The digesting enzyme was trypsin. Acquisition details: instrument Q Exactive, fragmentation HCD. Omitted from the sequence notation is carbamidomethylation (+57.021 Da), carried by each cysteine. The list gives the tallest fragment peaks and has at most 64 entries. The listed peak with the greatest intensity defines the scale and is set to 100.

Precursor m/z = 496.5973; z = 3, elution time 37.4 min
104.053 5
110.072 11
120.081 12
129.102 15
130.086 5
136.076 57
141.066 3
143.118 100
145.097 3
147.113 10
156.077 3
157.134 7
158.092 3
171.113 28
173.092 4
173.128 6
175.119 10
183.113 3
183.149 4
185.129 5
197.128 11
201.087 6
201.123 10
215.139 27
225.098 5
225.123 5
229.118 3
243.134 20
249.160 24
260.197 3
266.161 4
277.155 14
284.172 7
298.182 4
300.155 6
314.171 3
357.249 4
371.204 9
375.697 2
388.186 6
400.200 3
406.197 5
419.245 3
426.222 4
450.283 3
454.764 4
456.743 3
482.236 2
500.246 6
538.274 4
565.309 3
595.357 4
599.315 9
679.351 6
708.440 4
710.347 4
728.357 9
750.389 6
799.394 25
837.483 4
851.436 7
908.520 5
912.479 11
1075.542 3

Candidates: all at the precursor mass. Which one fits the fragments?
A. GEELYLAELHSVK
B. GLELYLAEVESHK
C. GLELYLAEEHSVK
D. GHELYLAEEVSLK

B. Count the b and y ions that match: 1 for A, 14 for B, 11 for C and 2 for D.

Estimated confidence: 99%
Fragment annotation:
m/z 143.118: a2
m/z 136.076: Imm-Y
m/z 171.113: b2
m/z 215.139: int. LE-28
m/z 799.394: y7
m/z 249.160: int. LY-28
m/z 243.134: int. LE
m/z 129.102: y1-18
m/z 277.155: int. LY
m/z 110.072: Imm-H
m/z 912.479: y8
m/z 147.113: y1
m/z 201.123: int. EV-28
m/z 728.357: y6
m/z 599.315: y5
m/z 371.204: y3
m/z 157.134: int. LA-28
m/z 284.172: y2
m/z 388.186: int. ELY-18
m/z 500.246: y4
m/z 300.155: b3
m/z 201.087: int. AE
m/z 225.098: int. SH
m/z 130.086: y1-17
m/z 225.123: int. LE-18
m/z 185.129: int. LA
m/z 406.197: int. ELY
m/z 266.161: y2-18
m/z 173.092: int. AE-28
m/z 710.347: y6-18
m/z 538.274: y9^2
m/z 1075.542: y9
m/z 229.118: int. EV
m/z 314.171: int. LAE
m/z 456.743: y8^2
m/z 400.200: y7^2
m/z 482.236: y4-18